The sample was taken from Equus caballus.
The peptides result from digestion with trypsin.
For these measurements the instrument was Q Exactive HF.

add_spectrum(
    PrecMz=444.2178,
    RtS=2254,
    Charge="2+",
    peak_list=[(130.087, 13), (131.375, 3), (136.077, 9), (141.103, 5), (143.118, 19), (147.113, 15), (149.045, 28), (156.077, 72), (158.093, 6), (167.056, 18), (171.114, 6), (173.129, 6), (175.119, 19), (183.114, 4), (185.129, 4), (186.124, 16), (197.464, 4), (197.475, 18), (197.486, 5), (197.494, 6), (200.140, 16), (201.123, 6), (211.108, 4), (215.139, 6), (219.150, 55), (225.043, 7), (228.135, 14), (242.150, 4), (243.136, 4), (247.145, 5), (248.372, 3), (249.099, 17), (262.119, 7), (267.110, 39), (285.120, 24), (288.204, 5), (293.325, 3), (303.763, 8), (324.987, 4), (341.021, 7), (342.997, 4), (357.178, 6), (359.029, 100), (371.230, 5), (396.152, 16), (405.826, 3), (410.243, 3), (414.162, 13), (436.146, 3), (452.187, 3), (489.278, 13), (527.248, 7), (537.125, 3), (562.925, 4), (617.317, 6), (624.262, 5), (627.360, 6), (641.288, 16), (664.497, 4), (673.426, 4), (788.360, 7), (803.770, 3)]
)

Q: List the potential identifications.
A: VFNLEEH
Reliability: confident
Other contenders: none close

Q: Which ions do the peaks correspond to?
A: 156.077 (y1), 285.120 (y2), 414.162 (y3), 527.248 (y4), 641.288 (y5), 788.360 (y6), 247.145 (b2), 267.110 (y2-H2O), 396.152 (y3-H2O), 624.262 (y5-NH3), 219.150 (a2), 357.178 (internal NLE)